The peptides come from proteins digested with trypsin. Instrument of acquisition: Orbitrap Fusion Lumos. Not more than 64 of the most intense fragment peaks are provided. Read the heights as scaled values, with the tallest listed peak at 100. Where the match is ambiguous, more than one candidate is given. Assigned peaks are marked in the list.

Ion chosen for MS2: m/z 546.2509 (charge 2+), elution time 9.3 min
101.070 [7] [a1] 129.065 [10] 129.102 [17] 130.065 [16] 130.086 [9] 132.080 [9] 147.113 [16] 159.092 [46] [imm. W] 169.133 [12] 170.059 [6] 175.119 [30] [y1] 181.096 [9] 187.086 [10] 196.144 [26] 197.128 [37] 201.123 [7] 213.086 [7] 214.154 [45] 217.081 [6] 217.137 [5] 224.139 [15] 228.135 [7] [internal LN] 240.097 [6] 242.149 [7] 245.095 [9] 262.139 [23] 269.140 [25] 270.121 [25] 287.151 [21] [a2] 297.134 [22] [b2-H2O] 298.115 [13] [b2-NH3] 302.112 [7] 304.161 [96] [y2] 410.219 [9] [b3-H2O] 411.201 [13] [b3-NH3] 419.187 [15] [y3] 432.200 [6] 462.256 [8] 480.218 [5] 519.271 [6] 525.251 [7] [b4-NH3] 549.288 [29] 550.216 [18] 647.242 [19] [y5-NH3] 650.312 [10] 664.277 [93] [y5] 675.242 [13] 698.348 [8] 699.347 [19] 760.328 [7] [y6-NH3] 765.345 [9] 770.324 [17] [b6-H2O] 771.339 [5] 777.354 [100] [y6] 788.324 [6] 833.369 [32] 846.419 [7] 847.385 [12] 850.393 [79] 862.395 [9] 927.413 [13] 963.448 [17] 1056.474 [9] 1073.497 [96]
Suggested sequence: QWLNMDER
Probability: 0.99
Other contenders: none
PTMs: none
Chemical formula: C46H70N14O15S
Theoretical neutral mass: 1090.4866 Da
Precursor mass error: +0.6 ppm
Intensity explained: 40%
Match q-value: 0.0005
Precursor neutral mass: 1090.487 Da
Order taken from the database: Q1-W2, N4-M5